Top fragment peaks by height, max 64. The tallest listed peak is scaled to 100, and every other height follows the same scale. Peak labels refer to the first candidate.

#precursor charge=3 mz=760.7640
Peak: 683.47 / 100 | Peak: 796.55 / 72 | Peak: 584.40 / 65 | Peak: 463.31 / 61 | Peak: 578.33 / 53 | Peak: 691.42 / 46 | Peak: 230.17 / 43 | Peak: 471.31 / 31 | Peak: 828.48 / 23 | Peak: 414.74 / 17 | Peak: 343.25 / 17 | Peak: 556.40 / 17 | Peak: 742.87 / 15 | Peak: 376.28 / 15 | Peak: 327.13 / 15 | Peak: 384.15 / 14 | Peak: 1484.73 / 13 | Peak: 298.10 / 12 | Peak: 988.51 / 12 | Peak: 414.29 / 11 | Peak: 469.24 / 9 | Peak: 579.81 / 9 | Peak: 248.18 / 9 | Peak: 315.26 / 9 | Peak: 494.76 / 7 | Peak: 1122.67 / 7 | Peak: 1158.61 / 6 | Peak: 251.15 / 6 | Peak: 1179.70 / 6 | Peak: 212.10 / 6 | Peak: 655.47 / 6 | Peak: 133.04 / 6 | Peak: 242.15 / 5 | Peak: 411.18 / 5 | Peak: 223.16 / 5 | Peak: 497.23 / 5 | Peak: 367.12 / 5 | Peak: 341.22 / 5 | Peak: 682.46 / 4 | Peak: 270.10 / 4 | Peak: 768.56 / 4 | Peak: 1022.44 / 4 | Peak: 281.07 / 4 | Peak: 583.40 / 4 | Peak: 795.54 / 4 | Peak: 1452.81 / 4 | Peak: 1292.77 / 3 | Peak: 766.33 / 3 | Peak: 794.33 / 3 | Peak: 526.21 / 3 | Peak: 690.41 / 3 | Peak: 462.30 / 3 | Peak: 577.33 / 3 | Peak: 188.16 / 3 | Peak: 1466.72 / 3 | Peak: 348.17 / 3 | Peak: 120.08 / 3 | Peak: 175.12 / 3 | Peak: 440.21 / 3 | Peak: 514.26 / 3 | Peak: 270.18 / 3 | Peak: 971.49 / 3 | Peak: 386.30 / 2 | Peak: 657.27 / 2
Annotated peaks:
376.28	y1 +K(+229.16)
463.31	y2 +S
578.33	y3 +D
691.42	y4 +L
828.48	y5 +H
414.74	y5++
988.51	y6 +C(+57.02)
494.76	y6++
1158.61	y8 +GL
579.81	y8++
1484.73	y11 +PND
742.87	y11++
343.25	b1 +(+229.16)-L
414.29	b2 +A
471.31	b3 +G
584.40	b4 +I
683.47	b5 +V
796.55	b6 +I
1122.67	b9 +PND
1179.70	b10 +G
1292.77	b11 +L
1452.81	b12 +C(+57.02)
223.16	y2-H2O++
971.49	y6-NH3
1466.72	y11-H2O
315.26	a1
386.30	a2
556.40	a4
655.47	a5
768.56	a6
212.10	int(PN)
242.15	int(AGI)
251.15	int(HL)
270.10	int(C(+57.02)H-CO)
270.18	int(GIV)
298.10	int(C(+57.02)H)
327.13	int(PND)
341.22	int(AGIV)
384.15	int(PNDG)
411.18	int(LC(+57.02)H)
497.23	int(PNDGL)
526.21	int(C(+57.02)HLD)
657.27	int(PNDGLC(+57.02))
133.04	imm. C(cam)
230.17	tag ion
Top hit: (+229.16)-LAGIVIPNDGLC(+57.02)HLDSK(+229.16) [99%]
PTMs: a TMT 6/10/11-plex tag on the N-terminus, carbamidomethylation on C12 and a TMT 6/10/11-plex tag on K17
Monoisotopic mass: 2279.2713 Da
Share of listed intensity explained: 91%
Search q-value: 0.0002
Protein match: Integrin beta-6 (ITGB6, P18564)
Position in protein: 282-298

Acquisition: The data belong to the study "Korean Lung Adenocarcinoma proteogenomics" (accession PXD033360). The biological source of the sample is Homo sapiens. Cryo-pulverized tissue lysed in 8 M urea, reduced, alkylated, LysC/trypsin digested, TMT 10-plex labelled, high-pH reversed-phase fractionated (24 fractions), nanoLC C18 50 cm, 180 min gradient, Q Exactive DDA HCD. Conditions of this sample: material: lung tissue; clinical group: never-smoker lung adenocarcinoma without EGFR or ALK alteration; extract: tryptic peptides, high-pH reversed-phase fraction, global proteome; fraction: 13. Cleaved with trypsin. Acquisition details: instrument Q Exactive, fragmentation HCD.